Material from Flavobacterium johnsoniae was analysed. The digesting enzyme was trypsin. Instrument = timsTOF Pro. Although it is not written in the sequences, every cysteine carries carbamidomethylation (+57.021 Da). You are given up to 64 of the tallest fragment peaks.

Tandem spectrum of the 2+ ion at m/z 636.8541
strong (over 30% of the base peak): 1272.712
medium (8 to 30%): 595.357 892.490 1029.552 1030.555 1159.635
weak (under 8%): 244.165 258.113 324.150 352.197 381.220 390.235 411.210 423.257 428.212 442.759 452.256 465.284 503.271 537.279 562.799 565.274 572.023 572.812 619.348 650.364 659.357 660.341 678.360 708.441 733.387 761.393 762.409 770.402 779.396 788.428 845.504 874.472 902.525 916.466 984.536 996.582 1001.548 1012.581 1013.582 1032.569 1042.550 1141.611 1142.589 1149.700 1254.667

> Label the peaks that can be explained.
244.165 [y2], 352.197 [internal HIT], 381.220 [y3], 423.257 [y7++], 428.212 [b4], 442.759 [y8-H2O++], 465.284 [internal HITL], 537.279 [a5], 565.274 [b5], 595.357 [y5], 650.364 [a6], 660.341 [b6-H2O], 678.360 [b6], 708.441 [y6], 761.393 [b7-H2O], 779.396 [b7], 845.504 [y7], 874.472 [b8-H2O], 892.490 [b8], 902.525 [y8], 1001.548 [a9], 1012.581 [y9-H2O], 1029.552 [b9], 1141.611 [y10-H2O], 1142.589 [y10-NH3], 1159.635 [y10], 1272.712 [precursor]

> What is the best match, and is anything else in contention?
IEQGHITLHPK, 0.99

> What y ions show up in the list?
y2, y3, y5, y6, y7, y8 and y10.

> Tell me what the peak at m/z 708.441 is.
The signal at m/z 708.441 is annotated y6: the last 6 residues (ITLHPK), charge 1+.

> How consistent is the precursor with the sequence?
A theoretical m/z of 636.8566 puts the error at -3.9 ppm.